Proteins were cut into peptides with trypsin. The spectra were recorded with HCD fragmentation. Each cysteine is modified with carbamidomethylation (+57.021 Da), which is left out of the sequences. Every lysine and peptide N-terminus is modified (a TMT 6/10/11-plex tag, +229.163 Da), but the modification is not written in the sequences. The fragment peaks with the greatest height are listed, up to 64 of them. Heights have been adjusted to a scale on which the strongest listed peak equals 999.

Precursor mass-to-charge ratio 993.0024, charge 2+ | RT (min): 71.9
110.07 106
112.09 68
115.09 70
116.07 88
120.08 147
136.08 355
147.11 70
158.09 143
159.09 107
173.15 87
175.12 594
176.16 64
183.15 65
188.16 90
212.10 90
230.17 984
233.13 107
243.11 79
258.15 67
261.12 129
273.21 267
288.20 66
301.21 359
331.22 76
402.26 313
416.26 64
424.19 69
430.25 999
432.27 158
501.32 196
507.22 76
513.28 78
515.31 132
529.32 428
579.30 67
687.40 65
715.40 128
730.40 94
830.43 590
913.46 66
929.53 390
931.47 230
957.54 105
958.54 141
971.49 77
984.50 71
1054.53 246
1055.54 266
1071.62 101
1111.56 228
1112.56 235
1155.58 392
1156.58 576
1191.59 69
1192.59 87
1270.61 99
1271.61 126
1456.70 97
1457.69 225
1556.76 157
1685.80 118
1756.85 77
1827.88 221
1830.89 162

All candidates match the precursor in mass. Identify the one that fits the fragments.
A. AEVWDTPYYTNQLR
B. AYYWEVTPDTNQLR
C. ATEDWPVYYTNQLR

Candidate A. Tally of matched b and y ions: 14 for A, 4 for B and 6 for C.

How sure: confident
Fragment assignments: y1 (175.12), y2 (288.20), y3 (416.26), y8 (1054.53), y9 (1155.58), y10 (1270.61), y11 (1456.70), b1 (301.21), b2 (430.25), b3 (529.32), b4 (715.40), b5 (830.43), b6 (931.47), b8 (1191.59), y1-17 (158.09), y4-17 (513.28), b6-18 (913.46), a1 (273.21), a2 (402.26), a3 (501.32), a4 (687.40), prec-17^2 (984.50), PY-28 internal (233.13), NQ internal (243.11), PY internal (261.12), PYY internal (424.19), YTNQ internal (507.22), immonium R-17 (112.09), immonium Y (136.08), immonium W (159.09), intact tag (230.17), y8 M+1 (1055.54), b8 M+1 (1192.59), y10 M+1 (1271.61)